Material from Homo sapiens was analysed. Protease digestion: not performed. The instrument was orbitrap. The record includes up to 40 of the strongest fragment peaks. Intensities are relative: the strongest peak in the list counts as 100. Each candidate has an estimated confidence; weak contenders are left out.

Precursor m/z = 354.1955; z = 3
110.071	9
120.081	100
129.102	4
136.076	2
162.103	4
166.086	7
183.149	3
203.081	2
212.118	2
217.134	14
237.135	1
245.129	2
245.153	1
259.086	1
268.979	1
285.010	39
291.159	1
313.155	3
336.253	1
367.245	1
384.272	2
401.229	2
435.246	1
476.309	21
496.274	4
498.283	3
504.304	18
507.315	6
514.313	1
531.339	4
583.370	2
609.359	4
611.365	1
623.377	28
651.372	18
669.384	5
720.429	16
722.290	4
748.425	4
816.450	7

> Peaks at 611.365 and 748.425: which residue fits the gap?
Gap of 137.060 observed, consistent with residue mass 137.059 for histidine (H).

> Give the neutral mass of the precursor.
Subtract 1.00728 from the m/z and multiply the result by 3: 1059.565 Da.

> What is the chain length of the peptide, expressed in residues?
8 amino acid residues.

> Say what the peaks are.
imm. H = 110.071, imm. F = 120.081, y1 = 166.086, a2 = 217.134, b2 = 245.129, y2 = 313.155, internal-PRL = 367.245, internal-FPR = 401.229, b4 = 498.283, internal-PRLH = 504.304, internal-FPRL = 514.313, a5 = 583.370, b5 = 611.365, internal-PRLHF = 651.372, a6 = 720.429, b6 = 748.425, y6 = 816.450

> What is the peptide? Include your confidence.
PFPRLHFF, 99%

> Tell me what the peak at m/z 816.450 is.
Ion: y6. m/z: 816.450. Corresponds to the last 6 residues (PRLHFF), charge 1+.

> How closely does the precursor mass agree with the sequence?
With a calculated m/z of 354.1958, the error comes to -0.7 ppm.